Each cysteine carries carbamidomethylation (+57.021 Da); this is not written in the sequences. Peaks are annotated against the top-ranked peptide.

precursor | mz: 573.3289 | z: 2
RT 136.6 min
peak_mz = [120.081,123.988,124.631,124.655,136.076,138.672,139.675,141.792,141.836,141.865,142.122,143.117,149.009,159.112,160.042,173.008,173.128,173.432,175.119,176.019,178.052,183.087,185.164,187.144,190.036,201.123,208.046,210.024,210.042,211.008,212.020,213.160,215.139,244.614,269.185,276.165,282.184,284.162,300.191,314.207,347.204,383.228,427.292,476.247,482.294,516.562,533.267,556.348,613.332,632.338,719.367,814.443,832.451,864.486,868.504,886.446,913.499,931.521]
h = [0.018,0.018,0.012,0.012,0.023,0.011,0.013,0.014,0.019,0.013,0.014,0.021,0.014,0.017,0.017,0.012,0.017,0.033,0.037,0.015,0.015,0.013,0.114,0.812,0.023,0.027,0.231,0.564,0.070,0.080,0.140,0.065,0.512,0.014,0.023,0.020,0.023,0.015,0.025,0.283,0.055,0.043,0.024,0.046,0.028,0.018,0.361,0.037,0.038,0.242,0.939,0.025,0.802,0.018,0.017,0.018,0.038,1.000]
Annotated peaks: 173.128 (internal-LS-CO); 175.119 (y1); 185.164 (internal-IV-CO); 187.144 (a2); 201.123 (internal-LS); 213.160 (internal-IV); 215.139 (b2); 276.165 (y2); 300.191 (internal-VLS); 314.207 (b3); 347.204 (y3); 427.292 (b4); 476.247 (y4); 533.267 (y5); 632.338 (y6); 719.367 (y7); 814.443 (y8-H2O); 832.451 (y8); 931.521 (y9)
Potential peptides:
#1 TIVLSVGEATR (almost certain, 99%)
Formula: C49H88N14O17
Share of listed intensity explained: 75%
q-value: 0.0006

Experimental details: Protease for the digest: trypsin. Spectra were recorded on Orbitrap Fusion using HCD fragmentation.